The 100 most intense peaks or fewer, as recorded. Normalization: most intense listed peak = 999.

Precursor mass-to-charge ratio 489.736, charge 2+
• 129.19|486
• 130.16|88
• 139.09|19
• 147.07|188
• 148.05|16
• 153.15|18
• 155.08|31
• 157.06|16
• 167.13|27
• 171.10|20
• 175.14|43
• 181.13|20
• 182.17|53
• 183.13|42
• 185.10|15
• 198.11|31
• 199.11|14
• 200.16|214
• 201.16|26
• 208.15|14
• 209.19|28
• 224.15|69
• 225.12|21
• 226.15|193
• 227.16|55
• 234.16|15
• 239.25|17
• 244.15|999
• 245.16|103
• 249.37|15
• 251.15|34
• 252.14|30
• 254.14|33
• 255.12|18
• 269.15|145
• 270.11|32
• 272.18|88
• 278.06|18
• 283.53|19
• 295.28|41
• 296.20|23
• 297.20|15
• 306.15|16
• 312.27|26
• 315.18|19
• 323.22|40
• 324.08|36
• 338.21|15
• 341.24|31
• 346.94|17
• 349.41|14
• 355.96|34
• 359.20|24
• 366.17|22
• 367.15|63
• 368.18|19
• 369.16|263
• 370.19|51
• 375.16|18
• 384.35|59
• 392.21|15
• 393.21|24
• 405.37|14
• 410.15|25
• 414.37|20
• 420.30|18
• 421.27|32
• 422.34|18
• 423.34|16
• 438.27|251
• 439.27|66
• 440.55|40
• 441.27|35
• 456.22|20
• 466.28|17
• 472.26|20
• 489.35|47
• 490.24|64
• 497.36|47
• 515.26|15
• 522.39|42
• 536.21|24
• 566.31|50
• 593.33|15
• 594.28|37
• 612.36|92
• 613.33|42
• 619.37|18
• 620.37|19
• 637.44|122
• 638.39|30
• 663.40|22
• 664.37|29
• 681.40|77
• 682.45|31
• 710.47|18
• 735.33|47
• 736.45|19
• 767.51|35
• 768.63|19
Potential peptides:
1. AKS[+79.9663]PGVDPK (confidence 0.99)
PTMs: phosphorylation on S3; Source protein: Protein piccolo (Pclo, Q9QYX7); Organism: Mus musculus
Peak annotations:
m/z 129.19: y1-H2O
m/z 147.07: y1
m/z 182.17: b2-H2O
m/z 200.16: b2
m/z 226.15: y2-H2O
m/z 244.15: y2
m/z 269.15: b3-H3PO4
m/z 359.20: y3
m/z 366.17: b4-H3PO4
m/z 367.15: b3
m/z 368.18: b3 iso1
m/z 441.27: y4-NH3
m/z 497.36: y5-H2O
m/z 522.39: b6-H3PO4
m/z 612.36: y6
m/z 613.33: y6 iso1
m/z 637.44: b7-H3PO4
m/z 638.39: b7-H3PO4 iso1
m/z 681.40: y7-H3PO4
m/z 682.45: y7-H3PO4 iso1
m/z 735.33: b7
m/z 736.45: b7 iso1

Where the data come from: Material from Mus musculus was analysed. Analysis was carried out on Orbitrap Fusion Lumos. Expect fragment mass errors of up to 0.5 m/z.